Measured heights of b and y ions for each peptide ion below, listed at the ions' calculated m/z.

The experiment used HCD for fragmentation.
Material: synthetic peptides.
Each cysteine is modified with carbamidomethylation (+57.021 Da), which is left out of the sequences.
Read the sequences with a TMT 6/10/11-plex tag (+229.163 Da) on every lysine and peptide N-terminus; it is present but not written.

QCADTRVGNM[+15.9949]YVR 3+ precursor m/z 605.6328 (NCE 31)
175.119 8 y1
358.229 3 b1
481.240 3 b6^2
518.259 2 b2
556.287 100 y9^2
589.297 2 b3
616.306 2 b9^2
689.824 3 b10^2
704.323 91 b4
729.335 1 y12^2
755.350 3 y6
771.356 3 b11^2
820.890 4 b12^2
854.419 2 y7

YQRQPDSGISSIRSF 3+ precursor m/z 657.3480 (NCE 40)
166.086 19 y1
253.118 15 y2
339.200 55 b3^2
393.234 30 b1
403.230 16 b4^2
409.219 9 y3
451.756 2 b5^2
509.269 100 b6^2
521.292 28 b2
522.303 14 y4
552.785 5 b7^2
581.296 31 b8^2
583.296 2 y11^2
609.336 12 y5
637.838 20 b9^2
677.393 16 b3
681.354 23 b10^2
696.367 39 y6
724.870 25 b11^2
725.376 23 y13^2
781.412 9 b12^2
805.452 2 b4
809.452 6 y7
866.473 17 y8
953.505 53 y9
1017.531 2 b6
1068.532 9 y10
1161.585 2 b8
1165.585 25 y11
1293.643 4 y12

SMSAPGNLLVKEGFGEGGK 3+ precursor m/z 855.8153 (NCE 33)
317.202 45 b1
376.276 37 y1
433.297 18 y2
448.243 36 b2
490.319 48 y3
505.261 2 y8^2
535.275 83 b3
606.312 100 b4
619.361 14 y4
676.383 41 y5
683.890 21 y9^2
703.365 3 b5
733.424 17 y10^2
760.386 11 b6
778.965 21 b11^2
789.966 12 y11^2
823.451 24 y6
843.487 16 b12^2
871.997 12 b13^2
874.429 52 b7
880.473 64 y7
903.530 6 y13^2
932.041 12 y14^2
945.532 7 b14^2
974.042 4 b15^2
980.567 48 y15^2
987.513 36 b8
1009.515 43 y8
1016.086 10 y16^2
1038.564 8 b16^2
1059.602 9 y17^2
1067.074 4 b17^2
1095.585 3 b18^2
1100.597 26 b9
1125.122 6 y18^2
1199.666 21 b10
1366.773 24 y9
1465.842 12 y10
1578.926 6 y11
1960.127 3 y15

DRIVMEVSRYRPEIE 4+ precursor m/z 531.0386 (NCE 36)
148.060 75 y1
251.153 61 b2^2
261.145 17 y2
307.695 8 b3^2
345.197 36 b1
357.229 6 b4^2
422.749 17 b5^2
439.250 25 b9^3
487.271 100 b6^2
536.805 17 b7^2
545.638 17 b11^3
574.807 61 y9^2
580.321 14 b8^2
592.986 39 y14^3
621.003 14 b13^3
639.328 28 y10^2
643.341 6 y5
704.848 78 y11^2
754.382 31 y12^2
806.404 19 y6
810.924 25 y13^2

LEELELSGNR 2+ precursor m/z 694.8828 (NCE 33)
175.119 100 y1
343.254 78 b1
346.183 11 y3
433.215 22 y4
472.297 67 b2
546.299 89 y5
601.339 89 b3
675.342 22 y6
714.424 56 b4
788.426 33 y7
843.466 100 b5
917.469 22 y8
956.550 22 b6
1043.582 11 b7
1046.511 22 y9

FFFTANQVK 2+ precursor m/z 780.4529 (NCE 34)
376.276 100 y1
377.239 96 b1
475.344 36 y2
524.307 69 b2
603.403 22 y3
671.375 45 b3
717.446 39 y4
772.423 74 b4
788.483 40 y5
843.460 24 b5
889.530 42 y6
957.503 15 b6
1036.599 32 y7
1085.562 25 b7
1183.667 35 y8
1184.630 24 b8

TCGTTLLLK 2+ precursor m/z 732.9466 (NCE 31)
331.218 44 b1
376.276 100 y1
489.360 55 y2
491.249 20 b2
548.270 13 b3
602.444 45 y3
649.318 22 b4
715.528 26 y4
750.365 31 b5
816.576 26 y5
863.449 51 b6
917.623 11 y6
974.645 20 y7
976.534 63 b7
1089.618 46 b8
1134.675 40 y8